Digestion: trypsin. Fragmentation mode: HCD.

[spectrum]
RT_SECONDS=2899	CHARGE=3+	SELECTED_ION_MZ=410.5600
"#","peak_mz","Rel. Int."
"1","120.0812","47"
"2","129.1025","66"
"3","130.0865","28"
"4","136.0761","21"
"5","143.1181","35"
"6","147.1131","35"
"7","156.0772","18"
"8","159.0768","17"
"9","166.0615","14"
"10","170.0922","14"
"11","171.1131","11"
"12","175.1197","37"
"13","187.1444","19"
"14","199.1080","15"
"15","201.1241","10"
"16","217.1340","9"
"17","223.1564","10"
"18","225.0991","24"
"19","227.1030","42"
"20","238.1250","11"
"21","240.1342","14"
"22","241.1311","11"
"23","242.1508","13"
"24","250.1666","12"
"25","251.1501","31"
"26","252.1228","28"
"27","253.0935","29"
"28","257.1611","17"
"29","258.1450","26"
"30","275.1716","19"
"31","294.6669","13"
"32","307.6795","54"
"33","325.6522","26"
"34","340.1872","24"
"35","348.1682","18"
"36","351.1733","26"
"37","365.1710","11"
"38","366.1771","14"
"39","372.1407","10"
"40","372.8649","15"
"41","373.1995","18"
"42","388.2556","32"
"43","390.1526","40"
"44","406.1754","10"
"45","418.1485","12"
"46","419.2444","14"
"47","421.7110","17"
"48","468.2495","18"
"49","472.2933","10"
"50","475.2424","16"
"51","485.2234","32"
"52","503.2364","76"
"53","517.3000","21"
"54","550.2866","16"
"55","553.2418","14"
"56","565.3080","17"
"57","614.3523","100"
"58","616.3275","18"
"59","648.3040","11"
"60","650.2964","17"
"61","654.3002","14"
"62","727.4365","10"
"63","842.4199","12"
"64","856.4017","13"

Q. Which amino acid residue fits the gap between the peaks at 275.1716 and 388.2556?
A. The match is leucine or isoleucine (L/I): gap 113.0840, residue mass 113.0841.

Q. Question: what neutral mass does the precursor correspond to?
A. 1228.658 Da; that is (m/z − 1.00728) times 3.

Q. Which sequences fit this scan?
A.
  IHN[Deamidated]HLPEIQK, probability 99%

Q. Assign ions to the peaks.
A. y1 at 147.11; y2 at 275.17; y3 at 388.26; y4 at 517.30; y5 at 614.35; y5^2 at 307.68; y6 at 727.44; y9^3 at 372.86; b2 at 251.15; b3 at 366.18; b4 at 503.24; b4^2 at 252.12; b5 at 616.33; b7 at 842.42; b7^2 at 421.71; y1-H2O at 129.10; y1-NH3 at 130.09; y2-H2O at 257.16; y2-NH3 at 258.15; y9-NH3^2 at 550.29; b3-H2O at 348.17; b4-H2O at 485.22; a2 at 223.16; a4 at 475.24; int(PE-CO) at 199.11; int(HN[Deamidated]-CO) at 225.10; int(PE) at 227.10; int(IQ) at 242.15; int(HN[Deamidated]) at 253.09; int(LPE) at 340.19; int(HN[Deamidated]H) at 390.15; int(PEIQ) at 468.25; y9^3 M+1 at 373.20